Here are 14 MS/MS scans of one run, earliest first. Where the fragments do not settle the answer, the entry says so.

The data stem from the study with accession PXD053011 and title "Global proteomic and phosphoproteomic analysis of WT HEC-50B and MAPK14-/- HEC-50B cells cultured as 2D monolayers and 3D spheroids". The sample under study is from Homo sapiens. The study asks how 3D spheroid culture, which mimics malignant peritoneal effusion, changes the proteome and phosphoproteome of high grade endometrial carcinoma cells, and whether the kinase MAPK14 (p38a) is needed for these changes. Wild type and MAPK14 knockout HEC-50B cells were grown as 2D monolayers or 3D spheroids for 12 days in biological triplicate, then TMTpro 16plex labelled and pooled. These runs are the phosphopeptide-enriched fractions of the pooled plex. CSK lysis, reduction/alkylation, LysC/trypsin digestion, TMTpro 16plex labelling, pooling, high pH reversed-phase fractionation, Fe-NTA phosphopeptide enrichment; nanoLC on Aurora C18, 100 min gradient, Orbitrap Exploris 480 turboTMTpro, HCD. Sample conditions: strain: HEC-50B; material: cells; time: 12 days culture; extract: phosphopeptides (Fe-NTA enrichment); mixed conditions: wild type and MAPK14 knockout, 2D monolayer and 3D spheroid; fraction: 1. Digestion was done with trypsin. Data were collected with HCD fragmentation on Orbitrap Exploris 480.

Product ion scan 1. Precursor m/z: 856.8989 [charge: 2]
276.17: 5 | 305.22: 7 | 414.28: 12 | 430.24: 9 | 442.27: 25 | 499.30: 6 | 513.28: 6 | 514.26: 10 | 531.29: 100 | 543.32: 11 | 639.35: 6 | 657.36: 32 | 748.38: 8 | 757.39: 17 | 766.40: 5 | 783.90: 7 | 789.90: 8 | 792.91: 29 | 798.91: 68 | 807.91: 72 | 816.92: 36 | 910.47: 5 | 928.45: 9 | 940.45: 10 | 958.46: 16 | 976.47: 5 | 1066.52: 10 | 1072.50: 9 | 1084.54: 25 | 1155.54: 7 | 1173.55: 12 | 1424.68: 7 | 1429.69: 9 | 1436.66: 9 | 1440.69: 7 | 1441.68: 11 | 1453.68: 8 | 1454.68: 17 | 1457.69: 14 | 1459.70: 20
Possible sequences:
1. (+304.21)-HTNPSSSS(+79.97)PGTRT: very likely
2. (+304.21)-HTNPSS(+79.97)SSPGTRT: long shot
These differ only in where the modification sits.
Formula: C60[13C]7H111N20[15N]2O28P
Calculated monoisotopic mass: 1711.7851 Da
Matched intensity: 52%
Protein: Transforming growth factor-beta receptor-associated protein 1 (TGFBRAP1, Q8WUH2)
Neutral mass: 1711.783 Da
Peak annotations for the leading candidate: 531.29 -> y5, 807.91 -> prec-H3PO4^2+, 657.36 -> b3, 442.27 -> b1, 1084.54 -> b8-H3PO4, 958.46 -> y10-H3PO4, 1173.55 -> y12-H3PO4, 414.28 -> a1, 543.32 -> b2, 514.26 -> y5-NH3, 1072.50 -> y11-H3PO4, 748.38 -> b12-H3PO4^2+, 305.22 -> whole tag, 513.28 -> y5-H2O, 639.35 -> b3-H2O, 910.47 -> b6-H2O, 276.17 -> y2

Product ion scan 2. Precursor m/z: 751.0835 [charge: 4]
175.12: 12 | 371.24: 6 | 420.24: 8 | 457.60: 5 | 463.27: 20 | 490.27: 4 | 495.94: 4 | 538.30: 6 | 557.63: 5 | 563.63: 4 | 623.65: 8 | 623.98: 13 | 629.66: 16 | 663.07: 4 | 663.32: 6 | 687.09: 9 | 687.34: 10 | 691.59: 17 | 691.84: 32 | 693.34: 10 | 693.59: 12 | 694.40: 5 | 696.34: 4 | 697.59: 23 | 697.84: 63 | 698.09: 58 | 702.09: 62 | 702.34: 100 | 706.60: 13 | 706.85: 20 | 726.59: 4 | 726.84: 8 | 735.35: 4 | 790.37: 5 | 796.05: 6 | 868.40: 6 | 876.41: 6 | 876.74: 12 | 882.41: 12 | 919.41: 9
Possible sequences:
1. (+304.21)-DNSNS(+79.97)DS(+79.97)EGEDRRPAGPPREPVR: likely
2. (+304.21)-DNS(+79.97)NSDS(+79.97)EGEDRRPAGPPREPVR: long shot
These differ only in where the modification sits.
Protein: NFATC2-interacting protein (NFATC2IP, Q8NCF5)
Neutral mass: 3000.305 Da
Peak annotations for the leading candidate: 463.27 -> y12^3+, 175.12 -> y1, 919.41 -> b6-H3PO4, 726.84 -> prec-H3PO4^4+ isotope, 420.24 -> b1, 371.24 -> y3, 538.30 -> y10^2+, 694.40 -> y12^2+, 735.35 -> b4, 726.59 -> prec-H3PO4^4+, 563.63 -> y15^3+

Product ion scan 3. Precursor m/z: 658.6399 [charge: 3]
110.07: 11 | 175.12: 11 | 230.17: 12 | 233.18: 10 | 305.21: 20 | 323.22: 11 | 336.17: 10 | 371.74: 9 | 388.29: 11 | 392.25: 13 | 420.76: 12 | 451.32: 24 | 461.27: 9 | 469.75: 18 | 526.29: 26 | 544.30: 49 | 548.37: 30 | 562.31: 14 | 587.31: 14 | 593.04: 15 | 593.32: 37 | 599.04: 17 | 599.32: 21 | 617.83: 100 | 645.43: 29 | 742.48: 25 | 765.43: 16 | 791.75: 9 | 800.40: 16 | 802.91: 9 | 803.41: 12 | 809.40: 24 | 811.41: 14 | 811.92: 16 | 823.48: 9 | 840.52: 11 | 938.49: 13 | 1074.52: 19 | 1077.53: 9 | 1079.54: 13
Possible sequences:
1. (+304.21)-SST(+79.97)PRES(+79.97)PC(+57.02)GK(+304.21): toss-up
2. (+304.21)-SS(+79.97)TPRES(+79.97)PC(+57.02)GK(+304.21): toss-up
3. (+304.21)-SS(+79.97)T(+79.97)PRESPC(+57.02)GK(+304.21): long shot
These differ only in where the modification sits.
Neutral mass: 1972.898 Da
Peak annotations for the leading candidate: 451.32 -> y1, 305.21 -> whole tag, 765.43 -> y4, 562.31 -> b3-H3PO4, 392.25 -> b1, 461.27 -> b2-H2O

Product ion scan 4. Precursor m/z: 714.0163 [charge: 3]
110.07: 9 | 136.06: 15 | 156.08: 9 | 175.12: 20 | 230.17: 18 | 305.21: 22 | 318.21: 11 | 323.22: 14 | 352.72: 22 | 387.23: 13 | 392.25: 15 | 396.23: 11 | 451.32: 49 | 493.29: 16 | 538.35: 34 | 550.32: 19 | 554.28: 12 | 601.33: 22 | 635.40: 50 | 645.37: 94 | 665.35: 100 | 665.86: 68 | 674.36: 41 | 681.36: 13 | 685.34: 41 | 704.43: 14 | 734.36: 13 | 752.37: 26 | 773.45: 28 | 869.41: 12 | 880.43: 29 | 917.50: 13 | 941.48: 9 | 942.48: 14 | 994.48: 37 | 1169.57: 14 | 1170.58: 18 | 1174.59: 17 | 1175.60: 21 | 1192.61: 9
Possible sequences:
1. (+304.21)-STGDSQNLGSSS(+79.97)PSK(+304.21): near certain
Formula: C72[13C]14H145N20[15N]4O36P
Calculated monoisotopic mass: 2139.0342 Da
Matched intensity: 47%
Protein: Growth arrest-specific protein 7 (GAS7, O60861)
Neutral mass: 2139.027 Da
Peak annotations: 665.35 -> b4, 635.40 -> y3, 451.32 -> y1, 994.48 -> b7, 538.35 -> y2, 880.43 -> b6, 752.37 -> b5, 305.21 -> whole tag, 352.72 -> y4-H3PO4^2+, 550.32 -> b3, 493.29 -> b2, 392.25 -> b1, 704.43 -> y4-H3PO4, 681.36 -> prec-H3PO4^3+, 734.36 -> b5-H2O, 318.21 -> y3^2+, 396.23 -> y5-H3PO4^2+

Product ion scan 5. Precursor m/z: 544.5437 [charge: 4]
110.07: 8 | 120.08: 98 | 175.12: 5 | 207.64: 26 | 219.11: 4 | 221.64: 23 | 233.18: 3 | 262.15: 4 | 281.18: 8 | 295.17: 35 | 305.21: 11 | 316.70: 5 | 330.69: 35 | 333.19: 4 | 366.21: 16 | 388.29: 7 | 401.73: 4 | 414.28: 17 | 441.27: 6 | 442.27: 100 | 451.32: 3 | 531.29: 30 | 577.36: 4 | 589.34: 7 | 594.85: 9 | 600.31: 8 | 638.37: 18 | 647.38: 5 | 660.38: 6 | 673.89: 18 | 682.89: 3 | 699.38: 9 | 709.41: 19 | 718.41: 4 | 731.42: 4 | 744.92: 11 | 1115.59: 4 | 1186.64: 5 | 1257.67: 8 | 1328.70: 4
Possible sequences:
1. (+304.21)-HFAAASGK(+304.21)VS(+79.97)PTASR: near certain
Formula: C80[13C]14H154N23[15N]4O29P
Calculated monoisotopic mass: 2174.1494 Da
Matched intensity: 85%
Protein: Tumor necrosis factor alpha-induced protein 3 (TNFAIP3, P21580)
Neutral mass: 2174.146 Da
Peak annotations: 442.27 -> b1, 120.08 -> imm. F, 330.69 -> b3^2+, 295.17 -> b2^2+, 531.29 -> y5, 221.64 -> b1^2+, 709.41 -> y12-H3PO4^2+, 673.89 -> y11-H3PO4^2+, 638.37 -> y10-H3PO4^2+, 414.28 -> a1, 366.21 -> b4^2+, 305.21 -> whole tag, 744.92 -> y13-H3PO4^2+, 699.38 -> y7-H3PO4, 594.85 -> y9-H3PO4^2+, 110.07 -> imm. H, 600.31 -> y6-H3PO4, 589.34 -> b2, 660.38 -> b3, 175.12 -> y1, 577.36 -> SGK(+304.21) internal, 731.42 -> b4, 401.73 -> b5^2+, 333.19 -> y3, 262.15 -> y2, 219.11 -> FA internal

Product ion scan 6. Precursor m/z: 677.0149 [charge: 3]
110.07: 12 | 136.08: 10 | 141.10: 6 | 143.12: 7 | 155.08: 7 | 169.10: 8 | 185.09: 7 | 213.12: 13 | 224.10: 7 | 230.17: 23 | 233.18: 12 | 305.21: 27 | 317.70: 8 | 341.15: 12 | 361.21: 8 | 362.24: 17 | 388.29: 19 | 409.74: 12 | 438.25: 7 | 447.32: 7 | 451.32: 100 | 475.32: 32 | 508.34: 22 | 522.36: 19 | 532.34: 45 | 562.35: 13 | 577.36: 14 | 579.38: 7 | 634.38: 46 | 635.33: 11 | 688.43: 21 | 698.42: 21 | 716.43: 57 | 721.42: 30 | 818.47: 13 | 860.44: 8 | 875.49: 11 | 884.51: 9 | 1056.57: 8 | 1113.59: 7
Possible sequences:
1. (+304.21)-GLGPSPAGDGPSGS(+79.97)GK(+304.21): near certain
Formula: C71[13C]14H140N19[15N]4O31P
Calculated monoisotopic mass: 2028.0174 Da
Matched intensity: 78%
Protein: Bcl2-associated agonist of cell death (BAD, Q92934)
Neutral mass: 2028.023 Da
Peak annotations: 451.32 -> y1, 716.43 -> b5, 634.38 -> y4-H3PO4, 532.34 -> b3, 475.32 -> b2, 721.42 -> y5-H3PO4, 305.21 -> whole tag, 508.34 -> y2, 698.42 -> b5-H2O, 688.43 -> a5, 362.24 -> b1, 577.36 -> y3-H3PO4, 818.47 -> y6-H3PO4, 409.74 -> y6-H3PO4^2+, 341.15 -> PAGD internal, 875.49 -> y7-H3PO4, 884.51 -> b7, 317.70 -> y4-H3PO4^2+, 361.21 -> y5-H3PO4^2+, 169.10 -> PA internal, 1056.57 -> b9, 1113.59 -> b10, 155.08 -> GP internal, 185.09 -> PS internal, 447.32 -> a2, 438.25 -> y7-H3PO4^2+, 141.10 -> PA-CO internal

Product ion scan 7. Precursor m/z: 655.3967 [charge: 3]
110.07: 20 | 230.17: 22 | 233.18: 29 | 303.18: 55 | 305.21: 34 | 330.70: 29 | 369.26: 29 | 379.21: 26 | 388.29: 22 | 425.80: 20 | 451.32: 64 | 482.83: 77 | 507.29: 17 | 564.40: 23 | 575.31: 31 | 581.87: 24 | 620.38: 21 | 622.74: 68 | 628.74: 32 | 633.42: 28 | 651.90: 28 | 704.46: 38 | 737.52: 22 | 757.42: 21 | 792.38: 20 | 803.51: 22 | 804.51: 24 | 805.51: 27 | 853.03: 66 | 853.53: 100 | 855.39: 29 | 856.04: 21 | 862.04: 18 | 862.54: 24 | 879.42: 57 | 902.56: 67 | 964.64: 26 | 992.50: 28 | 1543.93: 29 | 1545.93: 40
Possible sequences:
1. (+304.21)-K(+304.21)INPTAS(+79.97)LK(+304.21): near certain
Formula: C67[13C]21H154N15[15N]6O25P
Calculated monoisotopic mass: 1963.1689 Da
Matched intensity: 42%
Protein: Formin-1 (FMN1, Q68DA7)
Neutral mass: 1963.168 Da
Peak annotations: 482.83 -> b3^2+, 622.74 -> prec-H3PO4^3+, 902.56 -> y6-H3PO4, 451.32 -> y1, 704.46 -> y4-H3PO4, 305.21 -> whole tag, 369.26 -> b1^2+, 633.42 -> y3-H3PO4, 651.90 -> b7-H3PO4^2+, 805.51 -> y5-H3PO4, 964.64 -> b3, 581.87 -> b5^2+, 564.40 -> y2, 737.52 -> b1, 425.80 -> b2^2+

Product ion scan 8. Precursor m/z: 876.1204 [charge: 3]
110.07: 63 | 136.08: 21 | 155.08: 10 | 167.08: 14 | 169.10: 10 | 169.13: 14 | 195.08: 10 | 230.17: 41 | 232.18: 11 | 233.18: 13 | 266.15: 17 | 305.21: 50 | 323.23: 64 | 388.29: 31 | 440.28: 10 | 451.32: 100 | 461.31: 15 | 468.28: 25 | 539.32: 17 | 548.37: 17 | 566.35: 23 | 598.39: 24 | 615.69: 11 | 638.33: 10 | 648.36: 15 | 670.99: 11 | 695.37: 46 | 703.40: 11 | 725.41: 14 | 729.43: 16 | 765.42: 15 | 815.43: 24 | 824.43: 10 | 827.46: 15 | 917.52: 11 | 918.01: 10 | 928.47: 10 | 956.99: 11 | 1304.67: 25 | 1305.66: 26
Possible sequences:
1. (+304.21)-YASS(+79.97)PK(+304.21)PNNSYMFK(+304.21): very likely
2. (+304.21)-YAS(+79.97)SPK(+304.21)PNNSYMFK(+304.21): long shot
These differ only in where the modification sits.
Formula: C98[13C]21H184N21[15N]6O34PS
Calculated monoisotopic mass: 2625.3484 Da
Matched intensity: 45%
Protein: Glucocorticoid-induced transcript 1 protein (GLCCI1, Q86VQ1)
Neutral mass: 2625.339 Da
Peak annotations for the leading candidate: 451.32 -> y1, 305.21 -> whole tag, 695.37 -> b4-H3PO4, 1305.66 -> b6-NH3, 1304.67 -> y8, 468.28 -> b1, 598.39 -> y2, 815.43 -> b9-H2O^2+, 136.08 -> imm. Y, 539.32 -> b2, 729.43 -> y3, 917.52 -> y10^2+, 440.28 -> a1, 824.43 -> b9^2+

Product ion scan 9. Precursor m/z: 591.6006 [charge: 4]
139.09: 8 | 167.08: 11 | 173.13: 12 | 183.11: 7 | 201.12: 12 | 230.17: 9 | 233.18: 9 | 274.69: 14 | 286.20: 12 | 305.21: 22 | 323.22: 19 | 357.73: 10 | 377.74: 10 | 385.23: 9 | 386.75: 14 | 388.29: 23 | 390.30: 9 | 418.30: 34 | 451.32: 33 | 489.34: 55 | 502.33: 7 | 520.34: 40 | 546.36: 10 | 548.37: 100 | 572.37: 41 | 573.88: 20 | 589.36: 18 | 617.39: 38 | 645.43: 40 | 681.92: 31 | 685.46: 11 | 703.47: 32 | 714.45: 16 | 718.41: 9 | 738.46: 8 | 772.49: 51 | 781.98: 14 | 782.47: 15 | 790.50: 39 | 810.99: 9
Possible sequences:
1. (+304.21)-IATISLESK(+304.21)S(+79.97)PPK(+304.21): near certain
Formula: C85[13C]21H183N18[15N]6O32P
Calculated monoisotopic mass: 2362.3694 Da
Matched intensity: 84%
Protein: Histone-lysine N-methyltransferase, H3 lysine-79 specific (DOT1L, Q8TEK3)
Neutral mass: 2362.373 Da
Peak annotations: 548.37 -> y2, 489.34 -> b2, 772.49 -> b5-H2O, 572.37 -> b3-H2O, 520.34 -> SK(+304.21) internal, 645.43 -> y3, 790.50 -> b5, 617.39 -> y6-H3PO4^2+, 418.30 -> b1, 451.32 -> y1, 703.47 -> b4, 681.92 -> y7-H3PO4^2+, 305.21 -> whole tag, 573.88 -> y5-H3PO4^2+, 323.22 -> y3^2+, 714.45 -> y4-H3PO4, 782.47 -> y9-H3PO4^2+ isotope, 781.98 -> y9-H3PO4^2+, 274.69 -> y2^2+, 173.13 -> IS-CO internal, 201.12 -> IS internal, 685.46 -> b4-H2O, 357.73 -> y4-H3PO4^2+, 390.30 -> a1, 810.99 -> b10-H3PO4^2+, 738.46 -> y8-H3PO4^2+, 502.33 -> SK(+304.21)-H2O internal, 183.11 -> IS-H2O internal

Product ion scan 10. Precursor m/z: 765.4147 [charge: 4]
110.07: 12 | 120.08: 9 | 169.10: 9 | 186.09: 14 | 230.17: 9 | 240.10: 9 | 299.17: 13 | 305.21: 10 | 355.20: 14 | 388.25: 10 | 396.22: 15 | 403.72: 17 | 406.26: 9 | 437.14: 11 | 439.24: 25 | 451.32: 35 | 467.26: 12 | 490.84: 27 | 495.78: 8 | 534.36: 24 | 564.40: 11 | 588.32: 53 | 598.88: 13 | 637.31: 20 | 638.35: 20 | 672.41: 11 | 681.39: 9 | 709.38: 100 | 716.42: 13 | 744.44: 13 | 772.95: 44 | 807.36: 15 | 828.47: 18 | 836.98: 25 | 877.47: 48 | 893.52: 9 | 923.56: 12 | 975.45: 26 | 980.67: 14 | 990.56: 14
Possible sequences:
1. (+304.21)-TYS(+79.97)APAINAIQGGSFESPK(+304.21)K(+304.21): very likely
2. (+304.21)-T(+79.97)YSAPAINAIQGGSFESPK(+304.21)K(+304.21): long shot
These differ only in where the modification sits.
Formula: C116[13C]21H220N27[15N]6O42P
Calculated monoisotopic mass: 3057.6358 Da
Matched intensity: 70%
Protein: Oxysterol-binding protein-related protein 3 (OSBPL3, Q9H4L5)
Neutral mass: 3057.630 Da
Peak annotations for the leading candidate: 709.38 -> b4-H3PO4, 877.47 -> b6-H3PO4, 772.95 -> y9^2+, 451.32 -> y1, 490.84 -> y3^2+, 975.45 -> b6, 836.98 -> y10^2+, 534.36 -> y4^2+, 638.35 -> b3-H3PO4, 828.47 -> y10-NH3^2+, 807.36 -> b4, 396.22 -> PAIN internal, 980.67 -> y3, 186.09 -> NA internal, 990.56 -> b7-H3PO4, 299.17 -> AIN internal, 744.44 -> y8^2+, 598.88 -> y5^2+, 467.26 -> PAINA internal, 672.41 -> y6^2+, 305.21 -> whole tag, 406.26 -> b1, 893.52 -> y11^2+, 120.08 -> imm. F, 169.10 -> AP internal

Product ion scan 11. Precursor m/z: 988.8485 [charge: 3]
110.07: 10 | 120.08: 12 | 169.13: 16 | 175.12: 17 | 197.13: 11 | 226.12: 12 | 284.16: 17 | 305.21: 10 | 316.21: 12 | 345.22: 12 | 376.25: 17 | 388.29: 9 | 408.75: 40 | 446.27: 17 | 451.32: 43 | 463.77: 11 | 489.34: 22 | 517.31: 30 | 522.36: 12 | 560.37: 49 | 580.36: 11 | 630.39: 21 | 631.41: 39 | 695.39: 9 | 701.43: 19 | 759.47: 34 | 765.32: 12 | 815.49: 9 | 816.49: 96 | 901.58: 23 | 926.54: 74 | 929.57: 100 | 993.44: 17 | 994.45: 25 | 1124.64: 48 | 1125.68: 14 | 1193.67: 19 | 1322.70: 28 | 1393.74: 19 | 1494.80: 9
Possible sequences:
1. (+304.21)-ALAAQGLPVSC(+57.02)TAES(+79.97)PTPQALATGIR: near certain
Formula: C118[13C]7H212N33[15N]2O43PS
Calculated monoisotopic mass: 2963.5112 Da
Matched intensity: 77%
Protein: Uroporphyrinogen-III synthase (Mgu, P10746)
Neutral mass: 2963.524 Da
Peak annotations: 929.57 -> b7, 816.49 -> b6, 926.54 -> y9, 560.37 -> b3, 1124.64 -> y11, 631.41 -> b4, 759.47 -> b5, 517.31 -> y5, 1322.70 -> y13-H3PO4, 901.58 -> a7, 489.34 -> b2, 630.39 -> y6, 701.43 -> y7, 1193.67 -> y12-H3PO4, 1393.74 -> y14-H3PO4, 284.16 -> PVS internal, 376.25 -> b1, 175.12 -> y1, 446.27 -> y4, 169.13 -> PV-CO internal, 345.22 -> y3, 226.12 -> PQ internal, 197.13 -> PV internal, 463.77 -> y9^2+, 305.21 -> whole tag, 1494.80 -> y15-H3PO4

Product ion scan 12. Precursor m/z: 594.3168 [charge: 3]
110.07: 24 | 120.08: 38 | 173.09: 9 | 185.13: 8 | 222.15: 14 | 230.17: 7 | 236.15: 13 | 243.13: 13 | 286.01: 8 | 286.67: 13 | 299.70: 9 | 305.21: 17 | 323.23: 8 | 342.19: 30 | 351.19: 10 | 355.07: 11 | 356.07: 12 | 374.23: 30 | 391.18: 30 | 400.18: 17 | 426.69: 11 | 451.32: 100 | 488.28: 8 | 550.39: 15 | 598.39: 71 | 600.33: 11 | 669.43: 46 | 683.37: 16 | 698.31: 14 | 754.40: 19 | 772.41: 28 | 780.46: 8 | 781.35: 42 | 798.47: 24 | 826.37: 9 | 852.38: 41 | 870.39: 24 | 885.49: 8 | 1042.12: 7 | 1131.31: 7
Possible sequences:
1. (+304.21)-S(+79.97)PETALEAFK(+304.21): near certain
Formula: C65[13C]14H128N13[15N]4O26P
Calculated monoisotopic mass: 1779.9305 Da
Matched intensity: 61%
Protein: Isoform 3 of Formin-1 (FMN1, Q68DA7-3)
Neutral mass: 1779.929 Da
Peak annotations: 451.32 -> y1, 598.39 -> y2, 669.43 -> y3, 781.35 -> b4-H2O, 852.38 -> b5-H2O, 120.08 -> imm. F, 772.41 -> b5-H3PO4, 870.39 -> b5, 798.47 -> y4, 305.21 -> whole tag, 698.31 -> b3, 243.13 -> LE internal, 600.33 -> b3-H3PO4, 173.09 -> TA internal, 299.70 -> y2^2+, 185.13 -> AL internal, 780.46 -> y4-H2O

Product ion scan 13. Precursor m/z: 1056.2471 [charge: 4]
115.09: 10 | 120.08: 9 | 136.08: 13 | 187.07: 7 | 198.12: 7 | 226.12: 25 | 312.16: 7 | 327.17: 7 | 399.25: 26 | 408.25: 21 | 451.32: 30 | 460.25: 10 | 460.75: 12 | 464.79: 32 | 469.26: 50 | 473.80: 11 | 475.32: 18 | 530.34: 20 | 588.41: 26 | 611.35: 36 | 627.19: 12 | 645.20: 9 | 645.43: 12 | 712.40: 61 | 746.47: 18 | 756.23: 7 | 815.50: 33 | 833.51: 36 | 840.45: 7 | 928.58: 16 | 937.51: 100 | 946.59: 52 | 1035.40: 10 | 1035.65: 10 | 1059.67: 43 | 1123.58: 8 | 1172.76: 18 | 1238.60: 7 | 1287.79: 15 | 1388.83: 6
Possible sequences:
1. (+304.21)-GLLGTSLLLDTVES(+79.97)ESDDEYFDAEDGEPQTC(+57.02)K(+304.21): toss-up
2. (+304.21)-GLLGTSLLLDTVESES(+79.97)DDEYFDAEDGEPQTC(+57.02)K(+304.21): toss-up
3. (+304.21)-GLLGTSLLLDTVESESDDEY(+79.97)FDAEDGEPQTC(+57.02)K(+304.21): long shot
These differ only in where the modification sits.
Protein: Intermembrane lipid transfer protein VPS13C (VPS13C, Q709C8)
Neutral mass: 4220.959 Da
Peak annotations for the leading candidate: 937.51 -> y5, 712.40 -> y3, 946.59 -> b7, 469.26 -> y5^2+, 1059.67 -> b8, 611.35 -> y2, 833.51 -> b6, 815.50 -> b6-H2O, 451.32 -> y1, 588.41 -> b3, 226.12 -> PQ internal, 1172.76 -> b9, 475.32 -> b2, 746.47 -> b5, 928.58 -> b7-H2O, 1287.79 -> b10, 136.08 -> imm. Y, 645.43 -> b4, 460.75 -> y5-NH3^2+, 460.25 -> y5-H2O^2+, 120.08 -> imm. F, 1123.58 -> y7, 327.17 -> PQT internal, 1238.60 -> y8, 840.45 -> y4, 187.07 -> DA internal, 198.12 -> PQ-CO internal, 1388.83 -> b11

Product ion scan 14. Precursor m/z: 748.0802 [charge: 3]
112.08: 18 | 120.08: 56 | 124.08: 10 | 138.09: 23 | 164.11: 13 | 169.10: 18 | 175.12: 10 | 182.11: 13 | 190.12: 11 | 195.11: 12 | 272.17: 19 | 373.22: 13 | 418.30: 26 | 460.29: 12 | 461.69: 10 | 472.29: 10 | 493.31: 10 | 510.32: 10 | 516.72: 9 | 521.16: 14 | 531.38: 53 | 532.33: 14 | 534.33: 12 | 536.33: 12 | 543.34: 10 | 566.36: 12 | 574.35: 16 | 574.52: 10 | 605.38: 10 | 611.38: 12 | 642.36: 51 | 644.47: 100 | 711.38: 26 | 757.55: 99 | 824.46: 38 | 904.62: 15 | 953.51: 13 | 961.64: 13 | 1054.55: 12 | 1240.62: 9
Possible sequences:
1. (+304.21)-ILLLFGETELS(+79.97)PTATPR: very likely
Formula: C93[13C]7H166N21[15N]2O32P
Calculated monoisotopic mass: 2241.1982 Da
Matched intensity: 65%
Protein: NFATC2-interacting protein (NFATC2IP, Q8NCF5)
Neutral mass: 2241.219 Da
Peak annotations: 644.47 -> b3, 757.55 -> b4, 120.08 -> imm. F, 531.38 -> b2, 642.36 -> y6, 824.46 -> y8-H3PO4, 418.30 -> b1, 711.38 -> y7-H3PO4, 272.17 -> y2, 904.62 -> b5, 961.64 -> b6, 953.51 -> y9-H3PO4, 373.22 -> y3, 1054.55 -> y10-H3PO4, 175.12 -> y1, 1240.62 -> y12-H3PO4